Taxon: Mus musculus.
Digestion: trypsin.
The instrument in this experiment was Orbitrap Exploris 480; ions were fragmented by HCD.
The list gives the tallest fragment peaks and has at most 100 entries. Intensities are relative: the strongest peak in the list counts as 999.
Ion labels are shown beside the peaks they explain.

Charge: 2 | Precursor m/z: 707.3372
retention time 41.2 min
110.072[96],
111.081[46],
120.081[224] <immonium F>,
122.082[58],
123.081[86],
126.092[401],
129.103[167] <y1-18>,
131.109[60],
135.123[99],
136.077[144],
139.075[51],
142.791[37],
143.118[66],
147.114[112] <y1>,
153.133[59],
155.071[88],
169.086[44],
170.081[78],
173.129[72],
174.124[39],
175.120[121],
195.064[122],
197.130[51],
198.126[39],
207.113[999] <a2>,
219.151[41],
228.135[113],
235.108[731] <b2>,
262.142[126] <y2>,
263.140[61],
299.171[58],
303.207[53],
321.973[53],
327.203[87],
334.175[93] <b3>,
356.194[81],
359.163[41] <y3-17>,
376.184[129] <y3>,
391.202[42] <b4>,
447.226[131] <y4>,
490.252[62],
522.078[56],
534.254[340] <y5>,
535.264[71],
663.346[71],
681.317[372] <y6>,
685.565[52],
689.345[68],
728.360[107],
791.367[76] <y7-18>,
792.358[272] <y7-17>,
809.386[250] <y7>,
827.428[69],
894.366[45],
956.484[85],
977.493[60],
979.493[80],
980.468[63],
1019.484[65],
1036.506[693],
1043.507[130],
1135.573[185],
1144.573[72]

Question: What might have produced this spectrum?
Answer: SFVGK[Malonyl]QFSANDK
Probability correct: 0.99

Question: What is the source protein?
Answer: Phosphoglucomutase-1 (Pgm1, Q9D0F9), residues 453 to 464.